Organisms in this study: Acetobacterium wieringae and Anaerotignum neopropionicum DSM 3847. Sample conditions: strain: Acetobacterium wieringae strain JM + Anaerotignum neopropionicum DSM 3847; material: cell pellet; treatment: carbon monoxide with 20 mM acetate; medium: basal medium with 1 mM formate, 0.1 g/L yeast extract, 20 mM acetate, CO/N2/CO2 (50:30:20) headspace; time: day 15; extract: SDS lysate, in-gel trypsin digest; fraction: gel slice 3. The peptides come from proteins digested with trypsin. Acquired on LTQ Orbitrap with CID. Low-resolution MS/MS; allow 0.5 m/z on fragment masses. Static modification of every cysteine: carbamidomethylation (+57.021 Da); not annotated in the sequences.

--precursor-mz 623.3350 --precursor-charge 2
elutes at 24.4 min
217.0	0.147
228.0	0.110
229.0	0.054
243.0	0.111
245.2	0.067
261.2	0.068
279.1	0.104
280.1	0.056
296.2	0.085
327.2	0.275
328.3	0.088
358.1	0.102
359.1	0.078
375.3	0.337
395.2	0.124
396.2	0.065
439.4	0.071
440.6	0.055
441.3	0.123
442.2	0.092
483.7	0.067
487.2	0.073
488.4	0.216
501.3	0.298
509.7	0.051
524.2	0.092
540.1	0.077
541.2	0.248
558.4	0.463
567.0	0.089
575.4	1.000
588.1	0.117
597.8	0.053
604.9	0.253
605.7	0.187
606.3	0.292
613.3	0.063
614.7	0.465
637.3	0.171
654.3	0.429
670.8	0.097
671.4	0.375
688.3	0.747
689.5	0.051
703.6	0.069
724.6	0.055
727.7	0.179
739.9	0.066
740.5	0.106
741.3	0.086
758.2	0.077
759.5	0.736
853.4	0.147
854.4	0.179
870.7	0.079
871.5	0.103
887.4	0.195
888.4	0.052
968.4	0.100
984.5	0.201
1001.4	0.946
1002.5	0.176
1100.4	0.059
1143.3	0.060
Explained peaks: y(2) +NK (261.2), y(3) +N (375.3), y(4) +L (488.4), y(5) +S (575.4), y(6) +L (688.3), y(7) +A (759.5), y(8) +Q (887.4), y(9) +N (1001.4), y(9)^2 (501.3), y(10)^2 +M (567.0), b(2) +IM (245.2), b(4) +NQ (487.2), b(5) +A (558.4), b(6) +L (671.4), b(8) +SL (871.5), y(9)-NH3 (984.5), b(5)-NH3 (541.2), b(7)-H2O (740.5), b(8)-H2O (853.4), b(8)-NH3 (854.4), prec-H2O^2 (614.7), y(6) M+1 (689.5), y(8) M+1 (888.4), y(9) M+1 (1002.5)
Peptide call: IMNQALSLNNK
Certainty: 0.99
Not ruled out: none found
Modified residues: none
Elemental formula: C52H92N16O17S
Mass error: +0.6 ppm
Protein match: Endo-1,4-beta-xylanase A (xynA1_11, A0A136WAY2)
Protein positions: 74-84